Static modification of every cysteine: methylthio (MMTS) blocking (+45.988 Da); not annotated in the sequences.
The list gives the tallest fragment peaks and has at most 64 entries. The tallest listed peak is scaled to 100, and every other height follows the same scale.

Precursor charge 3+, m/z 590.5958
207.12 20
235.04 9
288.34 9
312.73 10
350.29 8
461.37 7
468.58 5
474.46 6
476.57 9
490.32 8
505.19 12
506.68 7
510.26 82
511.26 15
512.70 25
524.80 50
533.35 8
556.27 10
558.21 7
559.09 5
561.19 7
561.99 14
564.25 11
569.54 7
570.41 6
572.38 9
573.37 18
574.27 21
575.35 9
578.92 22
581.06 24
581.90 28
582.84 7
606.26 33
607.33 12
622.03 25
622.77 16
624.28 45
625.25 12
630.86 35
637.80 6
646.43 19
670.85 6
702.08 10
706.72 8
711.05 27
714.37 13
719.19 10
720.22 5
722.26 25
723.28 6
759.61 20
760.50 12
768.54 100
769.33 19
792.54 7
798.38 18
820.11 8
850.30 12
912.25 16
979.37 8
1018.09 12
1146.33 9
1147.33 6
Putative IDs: {"SFDEKDFCKNPTHR": "99%"}
PTMs: only the fixed ones
Elemental formula: C75H112N22O24S2
Precursor error: -0.3 ppm
Share of listed intensity explained: 52%
Bond coverage: 7 of 13
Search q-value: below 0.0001
Protein match: NADH dehydrogenase [ubiquinone] 1 alpha subcomplex subunit 10, mitochondrial (BEMITA_LOCUS1674, A0A9N9ZY87)
Species: Bemisia tabaci
Neutral mass: 1768.766 Da
Order taken from the database: S1-F2, K5-D6, F7-K9, P11-H13
Peak annotations:
  207.12 a2+ or y3++
  235.04 b2+
  312.73 y5++
  474.46 y11+++
  510.26 y4+
  511.26 y4+ isotope
  512.70 y12+++
  524.80 y8++
  606.26 y5-H2O+
  624.28 y5+
  625.25 y5+ isotope
  630.86 b10++
  646.43 y10++
  711.05 y11++
  722.26 b6+
  723.28 b6+ isotope
  768.54 y12++
  798.38 b13++
  1146.33 b9+
  1147.33 b9+ isotope

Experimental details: Material from Bemisia tabaci was analysed. Recorded for this sample: material: whole adult insects; medium: cotton seedlings. The digestion used trypsin. The mass spectrometer used for acquisition was LTQ Orbitrap Velos. Fragment m/z values are accurate only to about 0.5.